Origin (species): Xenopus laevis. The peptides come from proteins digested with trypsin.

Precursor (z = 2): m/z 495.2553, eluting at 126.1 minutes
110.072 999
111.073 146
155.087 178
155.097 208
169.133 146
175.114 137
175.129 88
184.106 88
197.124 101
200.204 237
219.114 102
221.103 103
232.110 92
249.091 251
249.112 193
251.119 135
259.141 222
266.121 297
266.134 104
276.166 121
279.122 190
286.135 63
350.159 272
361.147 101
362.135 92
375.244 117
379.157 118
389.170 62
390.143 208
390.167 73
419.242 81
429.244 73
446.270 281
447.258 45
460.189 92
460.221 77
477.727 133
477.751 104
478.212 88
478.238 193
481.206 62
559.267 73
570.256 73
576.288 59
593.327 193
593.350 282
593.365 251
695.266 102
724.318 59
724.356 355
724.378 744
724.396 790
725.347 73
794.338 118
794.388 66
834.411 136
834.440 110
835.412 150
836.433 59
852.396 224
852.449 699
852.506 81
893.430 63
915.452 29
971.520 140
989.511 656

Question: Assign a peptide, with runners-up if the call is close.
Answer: HQMFAVTR - 99%

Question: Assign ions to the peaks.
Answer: immonium H at 110.07, immonium H iso1 at 111.07, y1+ at 175.11, b2-NH3+ at 249.09, y2-NH3+ at 259.14, b2+ at 266.12, y2+ at 276.17, y3+ at 375.24, b3-H2O+ at 379.16, y4-NH3+ at 429.24, y4+ at 446.27, int. QMFA at 478.21, y5+ at 593.35, y6+ at 724.38, y7-H2O+ at 834.44, y7-NH3+ at 835.41, y7+ at 852.45

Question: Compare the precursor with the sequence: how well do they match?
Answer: The error is +4.8 ppm relative to the theoretical m/z of 495.2529.

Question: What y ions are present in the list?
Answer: y1, y2, y3, y4, y5, y6 and y7.

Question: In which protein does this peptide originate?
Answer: Vitellogenin B1 (vtg b1, Q7SZF6), residues 913 to 920 (other genes whose proteins hold it: 3).